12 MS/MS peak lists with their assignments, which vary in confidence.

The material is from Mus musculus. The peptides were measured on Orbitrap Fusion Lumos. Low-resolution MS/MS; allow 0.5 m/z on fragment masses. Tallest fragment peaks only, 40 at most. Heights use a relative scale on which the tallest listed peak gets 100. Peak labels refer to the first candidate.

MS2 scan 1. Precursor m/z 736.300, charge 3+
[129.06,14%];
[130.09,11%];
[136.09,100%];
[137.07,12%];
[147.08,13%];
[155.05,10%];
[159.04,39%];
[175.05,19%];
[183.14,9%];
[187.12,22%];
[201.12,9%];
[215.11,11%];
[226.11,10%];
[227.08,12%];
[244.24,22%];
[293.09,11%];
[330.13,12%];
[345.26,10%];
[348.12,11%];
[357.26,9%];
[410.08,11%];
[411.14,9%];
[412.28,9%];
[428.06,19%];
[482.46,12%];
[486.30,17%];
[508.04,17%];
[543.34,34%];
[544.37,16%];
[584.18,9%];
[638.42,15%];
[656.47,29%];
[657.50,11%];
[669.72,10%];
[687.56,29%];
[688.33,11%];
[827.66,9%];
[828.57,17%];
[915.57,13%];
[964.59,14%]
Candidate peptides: no confident match

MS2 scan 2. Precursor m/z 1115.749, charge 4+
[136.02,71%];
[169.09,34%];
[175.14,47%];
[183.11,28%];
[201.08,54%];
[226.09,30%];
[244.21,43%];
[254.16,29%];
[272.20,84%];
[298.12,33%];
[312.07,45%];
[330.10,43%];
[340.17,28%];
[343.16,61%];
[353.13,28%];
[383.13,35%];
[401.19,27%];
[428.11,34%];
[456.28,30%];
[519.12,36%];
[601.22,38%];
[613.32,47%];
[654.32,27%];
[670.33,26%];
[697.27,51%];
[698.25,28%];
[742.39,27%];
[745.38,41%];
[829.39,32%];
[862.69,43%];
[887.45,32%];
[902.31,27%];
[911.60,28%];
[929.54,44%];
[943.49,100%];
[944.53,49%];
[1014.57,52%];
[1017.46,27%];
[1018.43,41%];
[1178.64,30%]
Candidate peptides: unknown

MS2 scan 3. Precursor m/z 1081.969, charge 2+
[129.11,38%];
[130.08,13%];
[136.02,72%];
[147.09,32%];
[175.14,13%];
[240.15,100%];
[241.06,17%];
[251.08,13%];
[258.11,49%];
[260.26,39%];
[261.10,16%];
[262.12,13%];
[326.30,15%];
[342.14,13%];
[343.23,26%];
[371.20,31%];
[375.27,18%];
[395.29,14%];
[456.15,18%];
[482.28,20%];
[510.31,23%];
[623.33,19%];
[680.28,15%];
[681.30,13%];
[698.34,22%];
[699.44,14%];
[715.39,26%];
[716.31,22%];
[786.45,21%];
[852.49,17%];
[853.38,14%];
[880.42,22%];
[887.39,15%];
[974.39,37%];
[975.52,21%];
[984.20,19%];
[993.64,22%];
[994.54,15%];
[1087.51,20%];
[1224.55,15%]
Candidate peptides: unidentified

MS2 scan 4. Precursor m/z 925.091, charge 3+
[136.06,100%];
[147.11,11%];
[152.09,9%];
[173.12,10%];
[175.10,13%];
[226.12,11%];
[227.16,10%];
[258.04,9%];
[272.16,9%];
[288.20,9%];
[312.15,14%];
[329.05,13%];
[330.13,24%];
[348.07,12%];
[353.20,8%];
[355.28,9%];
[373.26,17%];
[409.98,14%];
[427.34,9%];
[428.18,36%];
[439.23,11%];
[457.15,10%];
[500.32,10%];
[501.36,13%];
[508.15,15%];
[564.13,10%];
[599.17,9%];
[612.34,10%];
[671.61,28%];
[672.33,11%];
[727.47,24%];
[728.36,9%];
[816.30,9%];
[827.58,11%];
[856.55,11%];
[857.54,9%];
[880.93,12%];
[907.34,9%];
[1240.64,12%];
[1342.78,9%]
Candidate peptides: no confident match

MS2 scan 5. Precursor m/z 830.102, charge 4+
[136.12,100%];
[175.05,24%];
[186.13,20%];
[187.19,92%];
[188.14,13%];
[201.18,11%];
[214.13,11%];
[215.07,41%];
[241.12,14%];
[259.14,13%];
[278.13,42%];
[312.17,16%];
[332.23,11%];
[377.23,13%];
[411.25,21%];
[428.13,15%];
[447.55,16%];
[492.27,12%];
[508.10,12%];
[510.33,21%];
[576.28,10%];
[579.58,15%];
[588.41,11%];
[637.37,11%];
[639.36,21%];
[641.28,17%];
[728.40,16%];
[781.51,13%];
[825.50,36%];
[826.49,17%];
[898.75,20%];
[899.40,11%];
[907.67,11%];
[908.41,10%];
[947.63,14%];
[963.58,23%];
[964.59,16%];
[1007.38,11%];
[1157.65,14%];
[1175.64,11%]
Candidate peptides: unknown

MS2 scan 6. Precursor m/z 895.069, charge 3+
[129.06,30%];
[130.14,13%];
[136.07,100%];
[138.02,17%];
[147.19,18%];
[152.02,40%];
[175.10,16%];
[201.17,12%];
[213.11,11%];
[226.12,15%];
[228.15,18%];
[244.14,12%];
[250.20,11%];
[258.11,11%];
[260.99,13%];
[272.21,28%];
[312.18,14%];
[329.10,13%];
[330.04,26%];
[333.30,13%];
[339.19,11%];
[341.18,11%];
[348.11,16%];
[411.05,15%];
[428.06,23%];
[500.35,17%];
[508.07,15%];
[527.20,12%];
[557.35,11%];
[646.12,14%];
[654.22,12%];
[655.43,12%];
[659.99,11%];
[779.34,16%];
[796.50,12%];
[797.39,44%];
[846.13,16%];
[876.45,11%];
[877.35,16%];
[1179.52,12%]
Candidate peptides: unknown

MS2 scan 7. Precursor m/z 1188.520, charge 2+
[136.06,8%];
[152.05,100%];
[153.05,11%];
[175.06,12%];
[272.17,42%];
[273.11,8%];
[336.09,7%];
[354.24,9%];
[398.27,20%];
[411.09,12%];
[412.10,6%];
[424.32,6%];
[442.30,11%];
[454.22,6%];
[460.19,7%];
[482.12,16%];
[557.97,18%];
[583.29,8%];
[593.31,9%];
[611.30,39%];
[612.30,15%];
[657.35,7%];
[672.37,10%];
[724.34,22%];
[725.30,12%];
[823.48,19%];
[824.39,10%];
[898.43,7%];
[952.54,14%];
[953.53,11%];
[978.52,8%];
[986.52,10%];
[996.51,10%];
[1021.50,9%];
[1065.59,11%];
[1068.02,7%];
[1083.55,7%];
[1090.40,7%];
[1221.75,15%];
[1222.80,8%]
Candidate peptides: not identified

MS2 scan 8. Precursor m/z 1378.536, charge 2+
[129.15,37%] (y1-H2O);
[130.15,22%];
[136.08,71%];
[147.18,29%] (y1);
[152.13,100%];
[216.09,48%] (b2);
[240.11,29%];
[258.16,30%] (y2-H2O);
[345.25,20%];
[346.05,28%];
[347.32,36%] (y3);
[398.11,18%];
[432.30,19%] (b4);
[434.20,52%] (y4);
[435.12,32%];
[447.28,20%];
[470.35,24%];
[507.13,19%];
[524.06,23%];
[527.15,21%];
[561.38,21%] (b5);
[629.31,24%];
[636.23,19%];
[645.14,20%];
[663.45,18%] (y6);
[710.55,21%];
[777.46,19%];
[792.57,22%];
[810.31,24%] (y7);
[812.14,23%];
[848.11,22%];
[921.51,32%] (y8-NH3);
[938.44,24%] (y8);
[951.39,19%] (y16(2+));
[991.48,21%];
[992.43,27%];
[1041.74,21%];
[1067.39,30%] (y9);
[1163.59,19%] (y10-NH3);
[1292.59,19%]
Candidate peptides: {"SQSEEQS[Phospho]EASS[Phospho]EHLEQFTQSAEK": "35%", "SQSEEQSEAS[Phospho]S[Phospho]EHLEQFTQSAEK": "30%", "SQSEEQS[Phospho]EAS[Phospho]SEHLEQFTQSAEK": "25%"}
Too few site-determining ions to place the modification firmly.

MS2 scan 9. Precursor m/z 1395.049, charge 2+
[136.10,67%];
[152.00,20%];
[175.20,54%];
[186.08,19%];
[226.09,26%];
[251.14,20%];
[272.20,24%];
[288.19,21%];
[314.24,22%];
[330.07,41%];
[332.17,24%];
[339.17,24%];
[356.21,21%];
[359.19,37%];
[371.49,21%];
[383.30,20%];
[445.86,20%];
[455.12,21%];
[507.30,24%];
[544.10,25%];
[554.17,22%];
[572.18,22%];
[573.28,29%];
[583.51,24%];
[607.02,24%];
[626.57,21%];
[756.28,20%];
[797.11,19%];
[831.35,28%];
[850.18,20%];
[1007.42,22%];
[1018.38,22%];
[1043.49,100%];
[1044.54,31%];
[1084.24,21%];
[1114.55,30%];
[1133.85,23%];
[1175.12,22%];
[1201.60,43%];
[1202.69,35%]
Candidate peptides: no reliable match

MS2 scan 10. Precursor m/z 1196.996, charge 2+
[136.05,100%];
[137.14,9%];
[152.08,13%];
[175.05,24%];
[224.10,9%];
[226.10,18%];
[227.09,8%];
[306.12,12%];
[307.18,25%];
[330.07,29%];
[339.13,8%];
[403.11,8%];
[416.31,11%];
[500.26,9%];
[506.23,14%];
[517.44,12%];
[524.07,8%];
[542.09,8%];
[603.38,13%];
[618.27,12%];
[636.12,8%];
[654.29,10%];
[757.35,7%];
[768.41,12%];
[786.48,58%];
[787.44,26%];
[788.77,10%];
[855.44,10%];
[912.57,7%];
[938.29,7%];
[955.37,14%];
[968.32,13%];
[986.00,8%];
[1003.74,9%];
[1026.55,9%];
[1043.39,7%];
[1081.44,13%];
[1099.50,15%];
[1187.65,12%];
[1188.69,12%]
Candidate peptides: no reliable match

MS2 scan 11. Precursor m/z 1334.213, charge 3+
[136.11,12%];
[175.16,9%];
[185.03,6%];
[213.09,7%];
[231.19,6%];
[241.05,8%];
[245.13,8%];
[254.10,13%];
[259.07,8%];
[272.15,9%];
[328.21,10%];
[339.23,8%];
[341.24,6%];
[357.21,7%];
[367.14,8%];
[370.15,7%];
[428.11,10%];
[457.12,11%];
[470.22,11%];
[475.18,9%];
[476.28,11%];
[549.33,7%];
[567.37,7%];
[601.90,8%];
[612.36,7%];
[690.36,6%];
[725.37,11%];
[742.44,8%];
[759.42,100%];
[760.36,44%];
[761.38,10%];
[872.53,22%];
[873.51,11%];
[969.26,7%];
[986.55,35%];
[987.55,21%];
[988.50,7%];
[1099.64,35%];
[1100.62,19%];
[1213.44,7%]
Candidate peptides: no reliable match

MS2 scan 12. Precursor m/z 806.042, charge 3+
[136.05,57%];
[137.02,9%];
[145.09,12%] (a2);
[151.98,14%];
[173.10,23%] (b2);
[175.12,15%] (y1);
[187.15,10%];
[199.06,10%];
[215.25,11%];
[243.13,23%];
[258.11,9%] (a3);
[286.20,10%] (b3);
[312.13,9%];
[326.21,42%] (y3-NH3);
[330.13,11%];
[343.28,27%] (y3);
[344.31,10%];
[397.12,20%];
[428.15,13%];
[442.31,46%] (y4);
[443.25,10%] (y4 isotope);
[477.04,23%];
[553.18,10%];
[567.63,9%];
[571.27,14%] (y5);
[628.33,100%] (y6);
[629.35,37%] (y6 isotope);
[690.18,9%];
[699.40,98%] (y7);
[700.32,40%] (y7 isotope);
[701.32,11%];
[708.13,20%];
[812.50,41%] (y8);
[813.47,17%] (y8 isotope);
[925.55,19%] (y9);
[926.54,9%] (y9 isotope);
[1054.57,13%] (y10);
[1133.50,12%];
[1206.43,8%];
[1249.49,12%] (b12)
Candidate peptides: {"TALPT[Phospho]S[Phospho]GSSTGELELLAGEVPAR": "20%", "TALPTSGS[Phospho]S[Phospho]TGELELLAGEVPAR": "15%", "TALPT[Phospho]SGSS[Phospho]TGELELLAGEVPAR": "10%", "TALPT[Phospho]SGS[Phospho]STGELELLAGEVPAR": "10%", "something else": "45%"}
Too few site-determining ions to place the modification firmly.